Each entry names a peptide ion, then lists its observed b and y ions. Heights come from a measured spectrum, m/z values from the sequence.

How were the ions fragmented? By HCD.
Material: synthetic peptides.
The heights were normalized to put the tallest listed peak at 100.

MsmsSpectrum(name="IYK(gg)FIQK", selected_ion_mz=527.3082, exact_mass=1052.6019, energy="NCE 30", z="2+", MZ=[777.462,940.525,470.766,535.324,147.113,519.293,666.361,275.171,277.155,388.255,779.445,907.504], i=[100,68,36,31,20,16,15,13,13,11,7,3], ion=["y5","y6","y6^2","y4","y1","b3","b4","y2","b2","y3","b5","b6"])

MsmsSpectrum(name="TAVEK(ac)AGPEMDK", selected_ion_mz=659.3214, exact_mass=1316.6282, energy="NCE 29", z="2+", MZ=[747.334,676.297,1046.482,173.092,917.440,1145.551,619.276,573.279,272.160,459.223,262.140,393.180,401.203,523.745,571.309,642.346,147.113,699.367,1216.588,522.223,608.798,925.463], i=[100,92,74,72,58,37,30,27,26,18,16,16,11,9,9,7,6,3,2,1,1,1], ion=["y7","y6","y9","b2","y8","y10","y5","y10^2","b3","y8^2","y2","y3","b4","y9^2","b5","b6","y1","b7","y11","y4","y11^2","b9"])

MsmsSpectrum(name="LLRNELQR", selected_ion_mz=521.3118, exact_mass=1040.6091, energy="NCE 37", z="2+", MZ=[175.119,626.362,659.347,739.446,867.505,416.262,227.175,383.277,408.228,545.304,303.178,464.770], i=[100,87,67,47,47,33,20,20,20,20,13,13], ion=["y1","b5","y5","b6","b7","y3","b2","b3","y6^2","y4","y2","y7^2"])

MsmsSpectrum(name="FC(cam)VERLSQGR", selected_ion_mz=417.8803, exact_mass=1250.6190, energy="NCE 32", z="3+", MZ=[552.783,472.767,423.233,358.712,447.231,560.315,308.106,175.119,360.199,232.140], i=[100,80,15,11,7,7,5,4,3,2], ion=["y9^2","y8^2","y7^2","y6^2","y4","y5","b2","y1","y3","y2"])

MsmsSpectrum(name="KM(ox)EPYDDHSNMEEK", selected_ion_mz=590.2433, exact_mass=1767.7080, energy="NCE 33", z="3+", MZ=[682.775,737.313,147.113,276.155,495.203,747.296,437.690,780.323,617.246,820.814,405.180,650.281,895.350,811.809,874.372,1364.525,516.708,634.248,536.238,1104.426,989.399,552.717,560.224,1267.490,502.233,1032.409], i=[100,58,44,43,37,28,26,23,21,19,17,17,16,12,12,12,11,10,9,9,8,6,6,4,2,2], ion=["y11^2","y6","y1","y2","y8^2","y12^2","y7^2","b6","b10^2","y13^2","b3","y5","b7","b13^2","y7","b11","b8^2","y10^2","y4","y9","y8","y9^2","b9^2","y10","b4","b8"])

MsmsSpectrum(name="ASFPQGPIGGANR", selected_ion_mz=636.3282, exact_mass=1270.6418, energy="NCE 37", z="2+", MZ=[741.400,966.512,684.379,474.242,483.759,869.459,175.119,417.220,587.326,342.693,159.076,435.233,557.294,360.199,289.162], i=[100,50,36,31,27,23,7,6,5,4,3,3,3,2,1], ion=["y8","y10","y7","y5","y10^2","y9","y1","y4","y6","y7^2","b2","y9^2","y11^2","y3","y2"])

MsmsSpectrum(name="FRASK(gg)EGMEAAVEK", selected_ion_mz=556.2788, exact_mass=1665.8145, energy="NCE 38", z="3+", MZ=[147.113,646.341,276.155,517.298,834.403,375.224,462.246,446.261,777.381,833.426,304.177,890.448,417.217,704.384,963.445], i=[100,91,86,81,71,67,60,53,48,32,31,21,17,16,12], ion=["y1","y6","y2","y5","y8","y3","b4","y4","y7","b6","b2","b7","b6^2","b5","y9"])